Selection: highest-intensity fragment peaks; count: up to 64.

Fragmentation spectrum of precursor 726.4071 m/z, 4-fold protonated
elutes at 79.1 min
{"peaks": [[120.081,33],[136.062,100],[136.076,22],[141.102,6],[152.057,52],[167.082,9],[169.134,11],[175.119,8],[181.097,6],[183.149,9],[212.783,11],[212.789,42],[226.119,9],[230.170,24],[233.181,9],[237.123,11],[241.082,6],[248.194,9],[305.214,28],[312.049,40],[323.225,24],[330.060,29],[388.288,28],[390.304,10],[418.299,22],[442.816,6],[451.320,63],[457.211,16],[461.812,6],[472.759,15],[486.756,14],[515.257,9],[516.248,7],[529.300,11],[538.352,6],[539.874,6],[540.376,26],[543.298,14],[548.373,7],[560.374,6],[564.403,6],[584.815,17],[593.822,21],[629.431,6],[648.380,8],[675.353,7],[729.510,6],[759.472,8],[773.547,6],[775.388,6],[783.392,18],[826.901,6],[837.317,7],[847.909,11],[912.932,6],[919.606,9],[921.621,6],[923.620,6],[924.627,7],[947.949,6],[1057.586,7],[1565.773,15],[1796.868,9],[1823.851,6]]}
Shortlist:
  [+304.2071]-RGFC[+57.0215]FITYTDEEPVK[+304.2071]K[+304.2071] (99%)
Modifications: a TMTpro tag on the N-terminus, carbamidomethylation on C4, a TMTpro tag on K15 and a TMTpro tag on K16; Precursor error: +3.9 ppm; Explained intensity: 31%; Backbone bonds with an ion: 8 of 15; Source protein: Heterogeneous nuclear ribonucleoprotein D-like (Hnrnpdl, Q9Z130); Position in protein: 155-170; Order not shown by the fragments: R1-F5, T9-D10, P13-K15
Identified fragments:
120.081  F immonium
136.076  Y immonium
305.214  intact tag
451.320  y1
486.756  b5^2
540.376  y4^2
543.298  b6^2
584.815  b7-18^2
593.822  b7^2
629.431  int PVK[+304.2071]
648.380  b3-17
675.353  b8^2
783.392  b10^2
847.909  b11^2
1565.773  b10
1823.851  b12

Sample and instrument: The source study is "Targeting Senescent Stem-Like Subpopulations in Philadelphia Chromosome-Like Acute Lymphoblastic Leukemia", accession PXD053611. The biological material was derived from Mus musculus. Recorded for this sample: run type: fraction series; material: leukemia cells from xenograft; health: CRLF2-rearranged Ph-like B-cell acute lymphoblastic leukemia; treatment: ruxolitinib in vivo; extract: TiO2 phosphopeptide enrichment; mixed channels: ruxolitinib 0, 3, 7, 28, 56 days in two xenograft models; fraction: 2. Proteins were digested with trypsin. MS/MS on Q Exactive HF, fragmentation by HCD.